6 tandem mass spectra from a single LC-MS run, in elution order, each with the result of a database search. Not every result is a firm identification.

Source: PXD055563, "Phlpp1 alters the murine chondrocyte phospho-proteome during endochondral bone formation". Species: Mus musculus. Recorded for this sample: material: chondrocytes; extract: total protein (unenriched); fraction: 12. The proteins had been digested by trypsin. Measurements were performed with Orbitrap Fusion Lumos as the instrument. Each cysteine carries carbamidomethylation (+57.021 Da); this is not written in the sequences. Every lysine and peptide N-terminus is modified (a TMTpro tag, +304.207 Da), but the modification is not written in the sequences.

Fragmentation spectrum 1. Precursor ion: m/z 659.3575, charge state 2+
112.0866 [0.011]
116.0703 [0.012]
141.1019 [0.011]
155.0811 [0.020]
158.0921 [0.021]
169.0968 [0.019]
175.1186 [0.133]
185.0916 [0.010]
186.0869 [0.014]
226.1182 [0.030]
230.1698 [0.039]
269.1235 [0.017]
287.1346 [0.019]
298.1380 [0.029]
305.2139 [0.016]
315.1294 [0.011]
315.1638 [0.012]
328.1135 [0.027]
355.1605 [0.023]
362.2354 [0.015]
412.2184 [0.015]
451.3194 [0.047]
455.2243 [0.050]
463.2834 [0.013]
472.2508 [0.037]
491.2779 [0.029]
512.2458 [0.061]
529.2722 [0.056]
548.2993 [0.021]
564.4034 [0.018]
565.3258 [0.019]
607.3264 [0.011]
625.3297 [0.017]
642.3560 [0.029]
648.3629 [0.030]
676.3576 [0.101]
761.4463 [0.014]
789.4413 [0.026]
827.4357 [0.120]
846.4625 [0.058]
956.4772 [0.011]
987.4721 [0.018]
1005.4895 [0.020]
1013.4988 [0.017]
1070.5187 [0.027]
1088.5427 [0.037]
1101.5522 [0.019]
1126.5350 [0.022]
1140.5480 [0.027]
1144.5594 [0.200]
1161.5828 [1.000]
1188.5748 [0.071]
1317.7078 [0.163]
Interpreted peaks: 175.1186 is y1 | 642.3560 is y5 | 827.4357 is y8 | 956.4772 is y9 | 362.2354 is b1 | 491.2779 is b2 | 548.2993 is b3 | 676.3576 is b5 | 158.0921 is y1-NH3 | 287.1346 is y2-NH3 | 625.3297 is y5-NH3 | 463.2834 is a2 | 648.3629 is a5 | 1317.7078 is precursor | 112.0866 is imm(R-NH3) | 305.2139 is cleaved tag
Call: GEGGAQPLER
How sure: 99%
Not ruled out: none found
Backbone bonds with an ion: 5 of 9 | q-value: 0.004 | Protein match: Rho GTPase-activating protein 31 (Arhgap31, A6X8Z5)

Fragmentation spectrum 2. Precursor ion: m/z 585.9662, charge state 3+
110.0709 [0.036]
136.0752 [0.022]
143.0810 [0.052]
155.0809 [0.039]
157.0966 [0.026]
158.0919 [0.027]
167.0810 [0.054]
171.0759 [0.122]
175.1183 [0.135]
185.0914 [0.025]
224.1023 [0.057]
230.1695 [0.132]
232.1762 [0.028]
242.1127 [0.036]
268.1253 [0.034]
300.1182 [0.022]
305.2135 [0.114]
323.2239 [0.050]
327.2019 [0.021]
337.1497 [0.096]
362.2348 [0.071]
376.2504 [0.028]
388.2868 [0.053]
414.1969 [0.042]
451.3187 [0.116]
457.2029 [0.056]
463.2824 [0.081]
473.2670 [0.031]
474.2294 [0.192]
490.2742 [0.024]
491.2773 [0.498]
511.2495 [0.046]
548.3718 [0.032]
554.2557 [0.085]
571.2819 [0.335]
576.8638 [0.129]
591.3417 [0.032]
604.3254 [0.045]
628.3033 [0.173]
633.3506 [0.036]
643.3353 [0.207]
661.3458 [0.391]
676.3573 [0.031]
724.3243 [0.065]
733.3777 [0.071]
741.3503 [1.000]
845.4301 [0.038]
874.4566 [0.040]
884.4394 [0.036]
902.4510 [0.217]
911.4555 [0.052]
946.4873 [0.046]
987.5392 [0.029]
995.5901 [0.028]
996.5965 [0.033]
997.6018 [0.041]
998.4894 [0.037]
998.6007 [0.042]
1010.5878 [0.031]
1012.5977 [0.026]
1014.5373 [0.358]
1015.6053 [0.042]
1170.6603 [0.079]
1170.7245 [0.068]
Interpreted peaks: 175.1183 is y1 | 474.2294 is y4 | 571.2819 is y5 | 628.3033 is y6 | 741.3503 is y7 | 911.4555 is y9 | 998.4894 is y10 | 362.2348 is b1 | 491.2773 is b2 | 604.3254 is b3 | 661.3458 is b4 | 845.4301 is b6 | 902.4510 is b7 | 158.0919 is y1-NH3 | 457.2029 is y4-NH3 | 554.2557 is y5-NH3 | 724.3243 is y7-NH3 | 473.2670 is b2-H2O | 643.3353 is b4-H2O | 884.4394 is b7-H2O | 463.2824 is a2 | 633.3506 is a4 | 874.4566 is a7 | 143.0810 is int(P(ox)G-CO) | 155.0809 is int(GP) | 157.0966 is int(PS-CO) | 167.0810 is int(PS-H2O) | 171.0759 is int(P(ox)G) | 185.0914 is int(PS) | 224.1023 is int(GPS-H2O) | 242.1127 is int(GPS) | 300.1182 is int(EP(ox)G) | 305.2135 is cleaved tag
Call: GEP(ox)GPSGLP(ox)GPP(ox)GER
How sure: 75%
Not ruled out: something unlisted [25%]

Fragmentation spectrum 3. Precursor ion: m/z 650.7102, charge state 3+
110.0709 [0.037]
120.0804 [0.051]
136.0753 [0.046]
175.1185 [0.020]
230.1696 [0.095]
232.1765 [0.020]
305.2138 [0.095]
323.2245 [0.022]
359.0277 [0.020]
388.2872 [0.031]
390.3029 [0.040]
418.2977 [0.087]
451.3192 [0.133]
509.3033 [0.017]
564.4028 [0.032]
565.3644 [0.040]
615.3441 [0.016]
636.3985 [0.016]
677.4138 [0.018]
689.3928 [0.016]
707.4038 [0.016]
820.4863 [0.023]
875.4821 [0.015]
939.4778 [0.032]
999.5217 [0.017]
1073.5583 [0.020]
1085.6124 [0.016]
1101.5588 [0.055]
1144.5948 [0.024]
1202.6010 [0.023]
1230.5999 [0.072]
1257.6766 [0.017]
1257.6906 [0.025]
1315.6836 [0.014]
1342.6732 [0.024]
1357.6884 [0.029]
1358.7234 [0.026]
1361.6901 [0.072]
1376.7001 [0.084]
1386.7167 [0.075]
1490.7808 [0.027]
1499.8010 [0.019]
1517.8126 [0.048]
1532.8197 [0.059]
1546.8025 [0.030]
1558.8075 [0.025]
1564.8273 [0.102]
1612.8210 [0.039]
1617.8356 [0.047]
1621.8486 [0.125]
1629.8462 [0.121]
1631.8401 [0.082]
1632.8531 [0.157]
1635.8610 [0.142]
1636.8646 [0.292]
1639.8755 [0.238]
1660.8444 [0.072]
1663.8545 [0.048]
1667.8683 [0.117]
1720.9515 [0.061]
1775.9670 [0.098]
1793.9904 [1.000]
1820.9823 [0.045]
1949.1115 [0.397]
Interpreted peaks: 451.3192 is y1 | 564.4028 is y2 | 1085.6124 is y6 | 1257.6906 is y8 | 1532.8197 is y10 | 418.2977 is b1 | 565.3644 is b2 | 1257.6766 is b8 | 1386.7167 is b9 | 1499.8010 is b10 | 390.3029 is a1 | 1358.7234 is a9 | 120.0804 is imm(F) | 305.2138 is cleaved tag
Call: LFQTALQEEIK + a sodium ion in place of a proton (+21.982 Da) (site open)
How sure: 40%
Not ruled out: something unlisted [60%]

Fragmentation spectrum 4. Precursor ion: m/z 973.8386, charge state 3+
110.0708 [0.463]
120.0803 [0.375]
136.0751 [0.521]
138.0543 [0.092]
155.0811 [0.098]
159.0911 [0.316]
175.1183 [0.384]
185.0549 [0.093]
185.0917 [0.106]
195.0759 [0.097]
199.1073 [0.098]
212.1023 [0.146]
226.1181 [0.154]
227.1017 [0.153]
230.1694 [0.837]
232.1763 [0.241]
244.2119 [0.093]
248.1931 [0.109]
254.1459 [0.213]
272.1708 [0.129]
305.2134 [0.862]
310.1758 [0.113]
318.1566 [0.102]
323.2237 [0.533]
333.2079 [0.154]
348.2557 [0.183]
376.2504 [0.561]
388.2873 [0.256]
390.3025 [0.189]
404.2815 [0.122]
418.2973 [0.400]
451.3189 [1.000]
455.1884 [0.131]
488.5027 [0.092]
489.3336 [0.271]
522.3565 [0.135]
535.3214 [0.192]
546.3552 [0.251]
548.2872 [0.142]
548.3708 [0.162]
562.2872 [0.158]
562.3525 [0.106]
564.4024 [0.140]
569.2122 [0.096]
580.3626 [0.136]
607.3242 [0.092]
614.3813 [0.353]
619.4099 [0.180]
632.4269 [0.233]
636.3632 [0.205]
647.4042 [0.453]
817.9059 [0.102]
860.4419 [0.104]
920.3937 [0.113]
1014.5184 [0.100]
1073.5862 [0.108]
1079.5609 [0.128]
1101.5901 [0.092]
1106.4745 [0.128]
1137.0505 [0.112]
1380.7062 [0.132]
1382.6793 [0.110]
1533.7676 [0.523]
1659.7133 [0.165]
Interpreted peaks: 451.3189 is y1 | 614.3813 is y2 | 1533.7676 is y10 | 1137.0505 is y16 2+ | 376.2504 is b1 | 489.3336 is b2 | 546.3552 is b3 | 647.4042 is b4 | 1101.5901 is b8 | 348.2557 is a1 | 619.4099 is a4 | 1073.5862 is a8 | 455.1884 is int(PNNE) | 136.0751 is imm(Y) | 159.0911 is imm(W) | 305.2134 is cleaved tag
Call: ALGTPNNEVWPEVESLQDYK and a sodium ion in place of a proton (+21.982 Da), position not fixed by the fragments
How sure: 40%
Not ruled out: something unlisted [60%]

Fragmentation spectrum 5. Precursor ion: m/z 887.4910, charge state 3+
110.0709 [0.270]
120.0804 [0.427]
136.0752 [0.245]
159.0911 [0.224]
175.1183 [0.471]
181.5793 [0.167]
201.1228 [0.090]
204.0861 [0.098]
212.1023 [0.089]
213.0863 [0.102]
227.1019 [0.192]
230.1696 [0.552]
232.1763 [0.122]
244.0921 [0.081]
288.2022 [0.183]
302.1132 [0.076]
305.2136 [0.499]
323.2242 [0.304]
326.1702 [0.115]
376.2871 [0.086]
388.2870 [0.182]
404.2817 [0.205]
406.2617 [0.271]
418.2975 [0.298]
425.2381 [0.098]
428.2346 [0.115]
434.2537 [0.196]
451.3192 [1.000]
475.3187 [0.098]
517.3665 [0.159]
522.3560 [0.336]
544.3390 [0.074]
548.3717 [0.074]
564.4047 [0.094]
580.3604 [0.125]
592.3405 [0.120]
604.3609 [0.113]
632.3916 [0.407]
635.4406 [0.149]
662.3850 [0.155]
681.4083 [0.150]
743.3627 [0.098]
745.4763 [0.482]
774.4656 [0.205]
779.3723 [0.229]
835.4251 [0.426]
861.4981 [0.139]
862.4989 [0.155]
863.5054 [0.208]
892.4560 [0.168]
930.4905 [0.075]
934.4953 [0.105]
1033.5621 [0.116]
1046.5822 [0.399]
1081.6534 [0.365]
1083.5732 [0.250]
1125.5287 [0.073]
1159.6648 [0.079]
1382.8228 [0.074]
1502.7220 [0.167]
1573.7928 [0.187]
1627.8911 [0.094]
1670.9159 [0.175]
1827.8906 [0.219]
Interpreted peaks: 451.3192 is y1 | 522.3560 is y2 | 635.4406 is y3 | 1081.6534 is y7 | 1382.8228 is y10 | 1627.8911 is y12 | 406.2617 is b1 | 592.3405 is b2 | 835.4251 is b5 | 934.4953 is b6 | 1033.5621 is b7 | 1827.8906 is b14 | 244.0921 is int(GAD) | 159.0911 is imm(W) | 305.2136 is cleaved tag
Call: TWGADVVNMTTVPEVVLAK with a sodium ion in place of a proton (+21.982 Da) (unlocalised)
How sure: 90%
Not ruled out: none found
Protein match: S-methyl-5'-thioadenosine phosphorylase (Mtap, Q9CQ65)

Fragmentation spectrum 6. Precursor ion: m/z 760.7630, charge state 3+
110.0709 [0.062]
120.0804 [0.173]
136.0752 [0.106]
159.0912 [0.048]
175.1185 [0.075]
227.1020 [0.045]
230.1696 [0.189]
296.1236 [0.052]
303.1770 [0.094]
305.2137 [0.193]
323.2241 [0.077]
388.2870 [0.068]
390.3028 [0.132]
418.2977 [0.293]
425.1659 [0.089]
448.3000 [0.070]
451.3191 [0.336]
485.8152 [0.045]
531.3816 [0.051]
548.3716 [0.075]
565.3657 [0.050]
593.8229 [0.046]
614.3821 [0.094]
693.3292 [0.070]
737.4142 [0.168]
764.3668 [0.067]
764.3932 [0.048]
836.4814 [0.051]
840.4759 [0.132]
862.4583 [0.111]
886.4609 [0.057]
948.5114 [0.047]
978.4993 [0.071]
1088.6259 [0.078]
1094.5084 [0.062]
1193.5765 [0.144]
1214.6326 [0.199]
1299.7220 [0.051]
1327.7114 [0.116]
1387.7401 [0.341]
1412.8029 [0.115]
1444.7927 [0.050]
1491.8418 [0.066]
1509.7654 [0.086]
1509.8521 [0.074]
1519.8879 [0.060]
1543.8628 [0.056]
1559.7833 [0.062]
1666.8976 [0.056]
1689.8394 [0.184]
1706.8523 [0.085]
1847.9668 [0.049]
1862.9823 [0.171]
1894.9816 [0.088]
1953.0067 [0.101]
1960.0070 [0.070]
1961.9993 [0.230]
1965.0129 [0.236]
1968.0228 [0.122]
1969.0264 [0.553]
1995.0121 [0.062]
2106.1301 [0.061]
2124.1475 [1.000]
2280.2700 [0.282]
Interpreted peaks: 451.3191 is y1 | 614.3821 is y2 | 840.4759 is y4 | 1444.7927 is y9 | 1543.8628 is y10 | 1862.9823 is y13 | 418.2977 is b1 | 565.3657 is b2 | 737.4142 is b4 | 836.4814 is b5 | 1214.6326 is b8 | 1327.7114 is b9 | 1666.8976 is b12 | 390.3028 is a1 | 1299.7220 is a9 | 2280.2700 is precursor | 120.0804 is imm(F) | 136.0752 is imm(Y) | 305.2137 is cleaved tag
Call: LFGDVVQELLPEYK + a sodium ion in place of a proton (+21.982 Da) (site open)
How sure: 90%
Not ruled out: none found
Protein match: DNA replication licensing factor MCM7 (Mcm7, Q61881)